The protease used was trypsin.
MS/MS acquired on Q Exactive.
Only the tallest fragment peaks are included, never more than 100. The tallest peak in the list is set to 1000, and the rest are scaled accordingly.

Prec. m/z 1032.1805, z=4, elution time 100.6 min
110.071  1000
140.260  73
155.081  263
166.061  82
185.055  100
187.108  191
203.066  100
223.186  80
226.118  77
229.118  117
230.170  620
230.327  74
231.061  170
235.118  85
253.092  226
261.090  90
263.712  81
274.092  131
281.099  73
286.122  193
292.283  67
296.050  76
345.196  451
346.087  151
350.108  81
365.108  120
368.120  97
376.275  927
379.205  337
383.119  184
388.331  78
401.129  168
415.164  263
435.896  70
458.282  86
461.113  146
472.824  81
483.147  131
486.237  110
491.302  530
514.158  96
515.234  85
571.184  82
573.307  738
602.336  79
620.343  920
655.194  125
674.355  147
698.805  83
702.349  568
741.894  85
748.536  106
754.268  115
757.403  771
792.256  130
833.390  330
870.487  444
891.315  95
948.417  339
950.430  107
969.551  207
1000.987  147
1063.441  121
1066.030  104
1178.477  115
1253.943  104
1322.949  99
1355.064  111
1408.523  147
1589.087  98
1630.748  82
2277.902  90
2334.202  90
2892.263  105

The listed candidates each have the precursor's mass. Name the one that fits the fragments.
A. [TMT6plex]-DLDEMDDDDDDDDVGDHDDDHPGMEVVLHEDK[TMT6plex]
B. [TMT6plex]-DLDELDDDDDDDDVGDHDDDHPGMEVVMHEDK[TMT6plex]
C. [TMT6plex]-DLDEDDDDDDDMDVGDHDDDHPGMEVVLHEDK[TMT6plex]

A; [TMT6plex]-DLDEMDDDDDDDDVGDHDDDHPGMEVVLHEDK[TMT6plex]. Totals of matched b and y ions: 18 for A, 9 for B and 14 for C.

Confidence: 0.99
Peak annotations: imm(H) (110.071), internal PG (155.081), internal DD-CO (203.066), internal LD (229.118), whole tag (230.170), internal DD (231.061), internal HP (235.118), internal DH (253.092), internal EM (261.090), internal PGM (286.122), b1 (345.196), internal DDD (346.087), internal DHD (368.120), y1 (376.275), y4++ (379.205), internal PGME (415.164), b2 (458.282), internal DDDD (461.113), internal DHDD (483.147), y2 (491.302), b3 (573.307), y3-H2O (602.336), y3 (620.343), a4 (674.355), b4 (702.349), y11++ (741.894), y4 (757.403), b5 (833.390), y5 (870.487), b6 (948.417), y6 (969.551), b7 (1063.441), b8 (1178.477), b20++ (1253.943), b10 (1408.523)